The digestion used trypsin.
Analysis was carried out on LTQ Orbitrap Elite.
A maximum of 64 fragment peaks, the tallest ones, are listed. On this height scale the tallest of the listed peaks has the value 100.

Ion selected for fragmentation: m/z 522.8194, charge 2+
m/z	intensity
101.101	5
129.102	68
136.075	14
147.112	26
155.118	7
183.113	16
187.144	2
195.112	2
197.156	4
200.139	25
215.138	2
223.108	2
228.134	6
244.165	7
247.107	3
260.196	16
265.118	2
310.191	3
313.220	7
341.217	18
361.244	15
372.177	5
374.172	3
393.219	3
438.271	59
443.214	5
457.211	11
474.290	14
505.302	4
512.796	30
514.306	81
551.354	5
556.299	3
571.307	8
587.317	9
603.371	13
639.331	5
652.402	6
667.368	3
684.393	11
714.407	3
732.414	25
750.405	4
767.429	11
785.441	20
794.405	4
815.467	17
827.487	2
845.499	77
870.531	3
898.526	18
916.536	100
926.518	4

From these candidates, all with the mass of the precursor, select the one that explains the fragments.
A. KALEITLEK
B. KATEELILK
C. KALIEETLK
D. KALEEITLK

Choice D (KALEEITLK). Matching the b and y ions to the spectrum gives 8 for A, 8 for B, 12 for C and 14 for D.

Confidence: almost certain, 99%
Peak identities: {"129.10": "y1-H2O", "147.11": "y1", "183.11": "b2-NH3", "187.14": "internal-IT-CO", "200.14": "b2", "215.14": "internal-IT", "260.20": "y2", "313.22": "b3", "361.24": "y3", "372.18": "internal-LEE", "393.22": "b7++", "443.21": "internal-ALEE", "514.31": "precursor-NH3++", "571.31": "b5", "603.37": "y5", "667.37": "b6-NH3", "684.39": "b6", "714.41": "y6-H2O", "732.41": "y6", "767.43": "b7-H2O", "785.44": "b7", "827.49": "y7-H2O", "845.50": "y7", "870.53": "a8", "898.53": "b8", "916.54": "y8"}